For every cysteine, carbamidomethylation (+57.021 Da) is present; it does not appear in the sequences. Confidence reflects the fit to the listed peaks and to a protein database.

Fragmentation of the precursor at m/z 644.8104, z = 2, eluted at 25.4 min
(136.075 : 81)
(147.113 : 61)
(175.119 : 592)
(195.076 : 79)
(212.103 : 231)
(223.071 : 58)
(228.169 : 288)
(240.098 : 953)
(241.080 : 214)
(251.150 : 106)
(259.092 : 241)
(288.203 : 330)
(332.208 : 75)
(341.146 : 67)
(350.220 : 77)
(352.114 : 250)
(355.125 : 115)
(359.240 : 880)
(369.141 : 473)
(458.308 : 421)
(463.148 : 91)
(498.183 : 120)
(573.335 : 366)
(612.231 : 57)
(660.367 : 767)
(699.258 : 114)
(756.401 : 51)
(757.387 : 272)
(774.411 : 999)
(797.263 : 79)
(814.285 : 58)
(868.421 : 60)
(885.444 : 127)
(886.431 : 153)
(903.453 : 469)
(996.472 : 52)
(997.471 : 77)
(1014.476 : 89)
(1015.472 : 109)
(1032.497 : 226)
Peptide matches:
1) QQEENSDVAIR, 0.99
Mods: none
Molecular formula: C51H85N17O22
Theoretical neutral mass: 1287.6055 Da
Precursor error: +0.6 ppm
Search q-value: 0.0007
Specificity: one end was not made by the enzyme
Residues the ladder does not order: none
Matched peaks:
(136.075 : 81) <?>
(147.113 : 61) <?>
(175.119 : 592) <y1>
(195.076 : 79) <?>
(212.103 : 231) <?>
(223.071 : 58) <?>
(228.169 : 288) <?>
(240.098 : 953) <b2-NH3>
(241.080 : 214) <internal EE-H2O>
(251.150 : 106) <?>
(259.092 : 241) <internal EE>
(288.203 : 330) <y2>
(332.208 : 75) <?>
(341.146 : 67) <?>
(350.220 : 77) <?>
(352.114 : 250) <?>
(355.125 : 115) <?>
(359.240 : 880) <y3>
(369.141 : 473) <b3-NH3>
(458.308 : 421) <y4>
(463.148 : 91) <?>
(498.183 : 120) <b4-NH3>
(573.335 : 366) <y5>
(612.231 : 57) <b5-NH3>
(660.367 : 767) <y6>
(699.258 : 114) <b6-NH3>
(756.401 : 51) <y7-H2O>
(757.387 : 272) <y7-NH3>
(774.411 : 999) <y7>
(797.263 : 79) <?>
(814.285 : 58) <b7-NH3>
(868.421 : 60) <?>
(885.444 : 127) <y8-H2O>
(886.431 : 153) <y8-NH3>
(903.453 : 469) <y8>
(996.472 : 52) <?>
(997.471 : 77) <?>
(1014.476 : 89) <y9-H2O>
(1015.472 : 109) <y9-NH3>
(1032.497 : 226) <y9>

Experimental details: Sampled organism(s): Equus caballus. Sample conditions: material: seminal plasma. The protease used was trypsin. Which instrument and fragmentation? Q Exactive HF and HCD.